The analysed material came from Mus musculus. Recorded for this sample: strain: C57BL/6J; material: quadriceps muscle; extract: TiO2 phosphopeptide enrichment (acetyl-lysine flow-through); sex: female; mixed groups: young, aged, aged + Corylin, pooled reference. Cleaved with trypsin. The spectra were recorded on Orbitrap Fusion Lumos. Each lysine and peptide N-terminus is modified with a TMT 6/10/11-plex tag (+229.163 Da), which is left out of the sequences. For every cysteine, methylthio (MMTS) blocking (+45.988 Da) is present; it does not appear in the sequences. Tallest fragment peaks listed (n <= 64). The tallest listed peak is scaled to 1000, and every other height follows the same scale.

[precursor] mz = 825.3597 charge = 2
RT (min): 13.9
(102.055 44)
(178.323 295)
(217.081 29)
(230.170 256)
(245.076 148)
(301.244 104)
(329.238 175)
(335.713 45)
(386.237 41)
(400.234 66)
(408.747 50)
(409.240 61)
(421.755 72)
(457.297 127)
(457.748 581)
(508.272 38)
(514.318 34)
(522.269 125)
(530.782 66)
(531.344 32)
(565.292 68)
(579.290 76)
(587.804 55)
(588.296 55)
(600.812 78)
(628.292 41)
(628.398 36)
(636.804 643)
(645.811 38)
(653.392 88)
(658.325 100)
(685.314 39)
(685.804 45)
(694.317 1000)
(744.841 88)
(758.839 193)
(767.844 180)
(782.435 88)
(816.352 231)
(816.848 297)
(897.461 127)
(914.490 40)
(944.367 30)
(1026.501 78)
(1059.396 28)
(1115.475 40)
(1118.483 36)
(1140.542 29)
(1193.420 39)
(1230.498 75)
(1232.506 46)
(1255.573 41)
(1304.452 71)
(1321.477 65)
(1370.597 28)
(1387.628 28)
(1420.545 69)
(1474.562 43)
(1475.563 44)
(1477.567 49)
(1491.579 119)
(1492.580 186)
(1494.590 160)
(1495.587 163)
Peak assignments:
y10: 1193.420
y11: 1321.477
b1: 329.238
b2: 457.297
b3: 514.318
b6: 914.490
b6++: 457.748
b7++: 522.269
b8++: 579.290
b9++: 636.804
b10: 1387.628
b10++: 694.317
b11++: 758.839
y2-H2O: 245.076
y11-NH3: 1304.452
b4-NH3: 653.392
b5-NH3: 782.435
b6-NH3: 897.461
b7-NH3: 1026.501
b8-NH3: 1140.542
b9-NH3: 1255.573
b9-NH3++: 628.292
b10-NH3: 1370.597
b10-H2O++: 685.314
b10-NH3++: 685.804
a1: 301.244
parent-H2O++: 816.352
parent-NH3++: 816.848
imm. E: 102.055
whole tag: 230.170
Possible identities:
1. VQGREDENDDED (confident, 99%)
Modified residues: only the fixed ones
Molecular formula: C61[13C]4H101N18[15N]O31
Monoisotopic mass: 1648.7015 Da
Matched intensity: 65%
Backbone bonds with an ion: 9 of 11
Organism: Mus musculus
Observed mass: 1648.705 Da
Cleavage: one end was not made by the enzyme
Residues the ladder does not order: R4-D6